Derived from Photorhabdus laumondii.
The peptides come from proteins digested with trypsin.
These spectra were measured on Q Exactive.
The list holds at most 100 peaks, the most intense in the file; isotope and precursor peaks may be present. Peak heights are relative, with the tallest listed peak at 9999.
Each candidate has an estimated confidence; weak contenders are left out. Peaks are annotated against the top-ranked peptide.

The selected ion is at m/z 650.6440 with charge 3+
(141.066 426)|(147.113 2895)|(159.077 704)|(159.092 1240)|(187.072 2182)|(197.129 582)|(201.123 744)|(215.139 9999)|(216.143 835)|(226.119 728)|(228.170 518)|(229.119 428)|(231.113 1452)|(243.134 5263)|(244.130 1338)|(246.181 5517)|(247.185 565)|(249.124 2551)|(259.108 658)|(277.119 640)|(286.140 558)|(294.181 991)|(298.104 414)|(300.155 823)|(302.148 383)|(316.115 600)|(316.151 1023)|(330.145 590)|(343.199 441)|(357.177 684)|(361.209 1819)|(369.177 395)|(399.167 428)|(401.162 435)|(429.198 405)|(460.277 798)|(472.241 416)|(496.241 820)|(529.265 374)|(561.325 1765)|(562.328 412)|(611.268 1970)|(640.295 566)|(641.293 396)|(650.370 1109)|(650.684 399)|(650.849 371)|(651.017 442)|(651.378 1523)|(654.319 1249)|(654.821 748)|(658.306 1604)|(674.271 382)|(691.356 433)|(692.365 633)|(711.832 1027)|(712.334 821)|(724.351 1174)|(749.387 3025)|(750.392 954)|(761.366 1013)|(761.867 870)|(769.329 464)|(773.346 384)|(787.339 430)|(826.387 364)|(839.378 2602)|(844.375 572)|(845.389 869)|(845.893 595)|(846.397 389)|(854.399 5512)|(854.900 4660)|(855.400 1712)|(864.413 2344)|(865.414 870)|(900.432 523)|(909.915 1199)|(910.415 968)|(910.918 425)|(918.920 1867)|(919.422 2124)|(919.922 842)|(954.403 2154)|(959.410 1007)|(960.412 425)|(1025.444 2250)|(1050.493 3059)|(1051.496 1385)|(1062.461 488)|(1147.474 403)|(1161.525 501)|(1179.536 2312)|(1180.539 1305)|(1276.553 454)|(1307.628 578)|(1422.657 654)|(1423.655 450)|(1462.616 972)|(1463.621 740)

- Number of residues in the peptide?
  17 residues long.

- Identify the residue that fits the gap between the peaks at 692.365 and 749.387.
  With a residue mass of 57.021, glycine (G) matches the gap of 57.022.

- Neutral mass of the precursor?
  In daltons, 1948.910, from (m/z − 1.00728) × 3.

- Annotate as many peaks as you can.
  y1 147.113 | int(EG-CO) 159.077 | immonium W 159.092 | int(EG) 187.072 | int(TV) 201.123 | a2 215.139 | a2 iso1 216.143 | y2-H2O 228.170 | int(EV) 229.119 | b2 243.134 | int(DK) 244.130 | y2 246.181 | y2 iso1 247.185 | int(GEV) 286.140 | int(EGE-H2O) 298.104 | b3 300.155 | int(EGE) 316.115 | int(TVD) 316.151 | y3-H2O 343.199 | y3 361.209 | int(GEVD) 401.162 | b4 429.198 | y4 460.277 | int(EVDK) 472.241 | y5 561.325 | y5 iso1 562.328 | y11 2+ 654.319 | y11 2+ iso1 654.821 | y6 692.365 | y12 2+ 711.832 | y12 2+ iso1 712.334 | y7 749.387 | y7 iso1 750.392 | y13 2+ 761.366 | y13 2+ iso1 761.867 | y15-H2O 2+ 845.389 | y15-H2O 2+ iso1 845.893 | y15-H2O 2+ iso2 846.397 | y15 2+ 854.399 | y15 2+ iso1 854.900 | y15 2+ iso2 855.400 | y8 864.413 | y8 iso1 865.414 | b8 900.432 | y16-H2O 2+ 909.915 | y16-H2O 2+ iso1 910.415 | y16-H2O 2+ iso2 910.918 | y16 2+ 918.920 | y16 2+ iso1 919.422 | y16 2+ iso2 919.922 | y9 1050.493 | y9 iso1 1051.496 | y10-H2O 1161.525 | y10 1179.536 | y10 iso1 1180.539 | y11 1307.628 | y12 1422.657 | y12 iso1 1423.655

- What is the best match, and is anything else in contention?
  LEGEVDKEWN(deam)GMTVDVK - almost certain, 99%

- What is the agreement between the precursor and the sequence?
  +0.7 ppm, based on a calculated m/z of 650.6435.

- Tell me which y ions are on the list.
  y1, y2, y3, y4, y5, y6, y7, y8, y9, y10, y11, y12, y13, y15 and y16.

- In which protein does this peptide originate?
  YgiW/YdeI family stress tolerance OB fold protein (GPY51_03035, A0A6L9JID1), residues 117 to 133.